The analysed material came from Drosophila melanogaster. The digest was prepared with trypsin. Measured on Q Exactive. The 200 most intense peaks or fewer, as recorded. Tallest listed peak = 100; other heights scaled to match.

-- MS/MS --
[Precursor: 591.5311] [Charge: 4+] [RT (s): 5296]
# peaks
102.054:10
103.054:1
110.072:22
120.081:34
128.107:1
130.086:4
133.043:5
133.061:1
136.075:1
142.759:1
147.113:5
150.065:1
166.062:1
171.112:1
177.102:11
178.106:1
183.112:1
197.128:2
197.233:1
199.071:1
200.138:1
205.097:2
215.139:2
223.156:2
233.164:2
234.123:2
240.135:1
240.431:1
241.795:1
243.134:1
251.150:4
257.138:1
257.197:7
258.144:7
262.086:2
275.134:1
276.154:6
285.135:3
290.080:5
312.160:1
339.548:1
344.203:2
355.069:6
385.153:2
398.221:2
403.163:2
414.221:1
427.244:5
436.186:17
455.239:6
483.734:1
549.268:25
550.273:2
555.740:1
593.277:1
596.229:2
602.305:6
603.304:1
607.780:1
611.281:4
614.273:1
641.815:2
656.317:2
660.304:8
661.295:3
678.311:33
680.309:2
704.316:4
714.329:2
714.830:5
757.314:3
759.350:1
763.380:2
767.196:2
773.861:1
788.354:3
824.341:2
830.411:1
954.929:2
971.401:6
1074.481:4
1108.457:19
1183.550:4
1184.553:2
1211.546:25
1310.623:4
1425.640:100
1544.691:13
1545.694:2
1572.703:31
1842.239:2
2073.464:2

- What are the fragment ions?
  147.113 -> y1 | 276.154 -> y2 | 436.186 -> y3 | 549.268 -> y4 | 275.134 -> y4++ | 678.311 -> y5 | 954.929 -> y15++ | 205.097 -> b2 | 455.239 -> b4 | 602.305 -> b5 | 830.411 -> b7 | 1074.481 -> b9 | 1211.546 -> b10 | 1310.623 -> b11 | 1425.640 -> b12 | 1572.703 -> b13 | 130.086 -> y1-NH3 | 258.144 -> y2-H2O | 660.304 -> y5-H2O | 661.295 -> y5-NH3 | 704.316 -> b12-H2O++ | 177.102 -> a2 | 427.244 -> a4 | 1183.550 -> a10 | 215.139 -> internal-LE-CO | 223.156 -> internal-LH-CO | 243.134 -> internal-LE | 251.150 -> internal-LH | 257.138 -> internal-HF-CO | 262.086 -> internal-C[+57.0215]E-CO | 285.135 -> internal-HF | 290.080 -> internal-C[+57.0215]E | 385.153 -> internal-ELC[+57.0215]-H2O | 403.163 -> internal-ELC[+57.0215] | 102.054 -> immonium E | 110.072 -> immonium H | 120.081 -> immonium F | 133.043 -> immonium C(cam) | 178.106 -> a2 iso1 | 550.273 -> y4 iso1 | 603.304 -> b5 iso1 | 1184.553 -> a10 iso1

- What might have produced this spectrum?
  GFLHFIDEDHVDFLELC[+57.0215]EK
Certainty: confident
Alternative assignments: -